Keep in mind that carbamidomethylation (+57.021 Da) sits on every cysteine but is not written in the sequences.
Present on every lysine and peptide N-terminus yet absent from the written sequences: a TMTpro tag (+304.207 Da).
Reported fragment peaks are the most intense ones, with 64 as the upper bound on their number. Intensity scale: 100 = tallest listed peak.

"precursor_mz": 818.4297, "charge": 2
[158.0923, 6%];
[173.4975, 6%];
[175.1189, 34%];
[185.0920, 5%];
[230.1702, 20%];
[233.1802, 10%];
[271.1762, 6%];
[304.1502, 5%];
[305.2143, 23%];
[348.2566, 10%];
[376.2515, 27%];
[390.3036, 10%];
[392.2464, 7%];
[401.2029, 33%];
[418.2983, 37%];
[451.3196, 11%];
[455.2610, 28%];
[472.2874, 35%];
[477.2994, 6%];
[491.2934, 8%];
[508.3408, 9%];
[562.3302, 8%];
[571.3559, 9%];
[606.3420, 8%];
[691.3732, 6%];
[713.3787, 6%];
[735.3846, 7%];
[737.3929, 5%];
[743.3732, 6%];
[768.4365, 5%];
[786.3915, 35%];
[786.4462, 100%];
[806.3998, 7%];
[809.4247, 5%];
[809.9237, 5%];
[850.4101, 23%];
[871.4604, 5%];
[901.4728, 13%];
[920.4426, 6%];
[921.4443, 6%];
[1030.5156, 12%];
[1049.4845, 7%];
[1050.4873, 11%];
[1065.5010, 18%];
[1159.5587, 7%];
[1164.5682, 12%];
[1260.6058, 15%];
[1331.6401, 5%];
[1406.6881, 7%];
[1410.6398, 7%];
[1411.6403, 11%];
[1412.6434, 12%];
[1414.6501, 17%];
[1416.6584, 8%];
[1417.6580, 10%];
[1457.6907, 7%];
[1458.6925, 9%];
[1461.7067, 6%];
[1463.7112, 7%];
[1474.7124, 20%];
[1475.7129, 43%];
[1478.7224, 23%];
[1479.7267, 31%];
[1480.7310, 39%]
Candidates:
1. ATEEDSQVPSIR [99%]
Molecular formula: C62[13C]7H115N17[15N]2O26 | Mass error: +0.8 ppm | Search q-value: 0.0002 | Organism: Rattus norvegicus | Order not fixed by the main ion series: S6-Q7, P9-I11
What each peak is: y1-NH3 at 158.0923 | y1 at 175.1189 | int PS at 185.0920 | y2-NH3 at 271.1762 | whole tag at 305.2143 | a1 at 348.2566 | b1 at 376.2515 | y4-NH3 at 455.2610 | y4 at 472.2874 | b2 at 477.2994 | y5 at 571.3559 | b3 at 606.3420 | b4 at 735.3846 | y7-H2O at 768.4365 | y7 at 786.4462 | precursor-H2O²⁺ at 809.4247 | precursor-H2O²⁺ isotope at 809.9237 | b5 at 850.4101 | y8 at 901.4728 | y9 at 1030.5156 | b7 at 1065.5010 | y10 at 1159.5587 | b8 at 1164.5682 | y11 at 1260.6058

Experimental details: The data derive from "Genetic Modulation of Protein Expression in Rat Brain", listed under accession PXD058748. In terms of species, the sample is from Rattus norvegicus. Experimental condition: material: whole brain. The enzyme used for digestion was trypsin. The mass spectrometer used was Orbitrap Fusion, with HCD as the fragmentation method.